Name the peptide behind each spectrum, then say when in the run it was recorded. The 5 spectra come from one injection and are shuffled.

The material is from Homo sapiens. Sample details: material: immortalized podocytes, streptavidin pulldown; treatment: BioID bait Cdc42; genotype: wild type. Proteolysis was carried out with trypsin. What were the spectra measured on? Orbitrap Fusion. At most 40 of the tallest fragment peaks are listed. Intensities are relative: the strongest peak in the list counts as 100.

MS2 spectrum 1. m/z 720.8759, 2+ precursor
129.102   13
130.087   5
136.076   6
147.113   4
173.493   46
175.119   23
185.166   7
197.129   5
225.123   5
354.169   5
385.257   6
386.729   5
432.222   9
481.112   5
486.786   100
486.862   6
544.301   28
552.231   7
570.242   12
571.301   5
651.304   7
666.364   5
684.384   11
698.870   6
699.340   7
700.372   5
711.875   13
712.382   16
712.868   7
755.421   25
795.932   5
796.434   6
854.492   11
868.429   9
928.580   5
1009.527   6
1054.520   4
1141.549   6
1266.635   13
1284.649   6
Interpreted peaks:
175.119: y1
432.222: y3
386.729: y6(2+)
486.786: y8(2+)
544.301: y9(2+)
225.123: b2
354.169: b3
570.242: b5
1009.527: b9
1266.635: b11
571.301: y4-NH3
684.384: y5-NH3
755.421: y6-NH3
854.492: y7-NH3
552.231: b5-H2O
651.304: b6-H2O
197.129: a2
711.875: prec-H2O(2+)
712.382: prec-H2O(2+) iso1
Best match: [Gln->pyro-Glu]-QLEDTVALRQER (confidence 99%)
RT: 83.4 min

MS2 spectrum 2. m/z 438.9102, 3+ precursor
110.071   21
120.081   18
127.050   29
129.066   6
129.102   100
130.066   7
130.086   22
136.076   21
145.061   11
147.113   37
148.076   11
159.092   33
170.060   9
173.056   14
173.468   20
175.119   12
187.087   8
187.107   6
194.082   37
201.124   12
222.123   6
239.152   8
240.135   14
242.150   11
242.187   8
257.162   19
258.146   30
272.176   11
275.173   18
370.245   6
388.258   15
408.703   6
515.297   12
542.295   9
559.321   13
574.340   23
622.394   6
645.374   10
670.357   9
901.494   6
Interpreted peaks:
147.113: y1
275.173: y2
388.258: y3
574.340: y4
645.374: y5
901.494: y7
515.297: y8(2+)
173.056: b2
542.295: b5
670.357: b6
129.102: y1-H2O
130.086: y1-NH3
257.162: y2-H2O
370.245: y3-H2O
145.061: a2
258.146: a3
159.092: immonium W
Best match: GDIKQQAWIQK (confidence 99%)
RT: 54.7 min

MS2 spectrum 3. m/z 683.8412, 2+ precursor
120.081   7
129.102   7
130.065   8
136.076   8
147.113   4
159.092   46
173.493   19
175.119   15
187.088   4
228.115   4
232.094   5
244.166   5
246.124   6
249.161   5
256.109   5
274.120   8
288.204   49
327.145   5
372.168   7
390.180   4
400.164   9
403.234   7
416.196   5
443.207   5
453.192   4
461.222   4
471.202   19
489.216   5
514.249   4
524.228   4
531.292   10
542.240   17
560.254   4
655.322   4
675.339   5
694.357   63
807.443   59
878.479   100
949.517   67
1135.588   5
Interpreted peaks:
175.119: y1
288.204: y2
403.234: y3
531.292: y4
694.357: y5
807.443: y6
878.479: y7
949.517: y8
1135.588: y9
232.094: b3
489.216: b5
560.254: b6
400.164: b4-H2O
471.202: b5-H2O
542.240: b6-H2O
655.322: b7-H2O
675.339: prec-NH3(2+)
246.124: int SW-CO
256.109: int SW-H2O
274.120: int SW
416.196: int SWAA
136.076: immonium Y
159.092: immonium W
Best match: SGSWAAIYQDIR (confidence 99%)
RT: 107.5 min

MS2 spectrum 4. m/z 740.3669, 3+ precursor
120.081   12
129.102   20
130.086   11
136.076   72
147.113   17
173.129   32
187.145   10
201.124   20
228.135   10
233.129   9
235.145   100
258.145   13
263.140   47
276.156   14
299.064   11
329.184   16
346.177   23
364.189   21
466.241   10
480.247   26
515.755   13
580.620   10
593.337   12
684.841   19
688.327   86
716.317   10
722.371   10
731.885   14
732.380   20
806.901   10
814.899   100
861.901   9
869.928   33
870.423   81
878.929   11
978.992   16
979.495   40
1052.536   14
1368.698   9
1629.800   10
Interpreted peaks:
147.113: y1
276.156: y2
480.247: y4
593.337: y5
722.371: y6
1052.536: y9
1368.698: y12
684.841: y12(2+)
814.899: y14(2+)
878.929: y15(2+)
978.992: y17(2+)
263.140: b2
364.189: b3
870.423: b15(2+)
129.102: y1-H2O
130.086: y1-NH3
258.145: y2-H2O
869.928: y15-H2O(2+)
346.177: b3-H2O
861.901: b15-NH3(2+)
235.145: a2
173.129: int VT-CO
201.124: int VT
228.135: int VQ
329.184: int TVQ
120.081: immonium F
136.076: immonium Y
Best match: YVTVQPYTSQSKDEIGFEK (confidence 99%)
RT: 82.4 min

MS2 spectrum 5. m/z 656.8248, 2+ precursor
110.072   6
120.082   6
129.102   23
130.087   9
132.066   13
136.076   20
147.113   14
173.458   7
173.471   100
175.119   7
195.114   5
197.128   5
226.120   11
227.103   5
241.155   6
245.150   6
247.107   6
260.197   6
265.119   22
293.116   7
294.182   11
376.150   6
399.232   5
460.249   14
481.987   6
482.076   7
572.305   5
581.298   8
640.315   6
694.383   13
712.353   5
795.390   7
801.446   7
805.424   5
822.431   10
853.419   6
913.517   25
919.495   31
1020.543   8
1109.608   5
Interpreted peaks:
147.113: y1
294.182: y2
581.298: y5
694.383: y6
822.431: y7
919.495: y8
460.249: y8(2+)
1020.543: y9
293.116: b2
129.102: y1-H2O
130.087: y1-NH3
805.424: y7-NH3
376.150: b3-H2O
265.119: a2
120.082: immonium F
136.076: immonium Y
Best match: EYTPQLSAEFK (confidence 99%)
RT: 86.2 min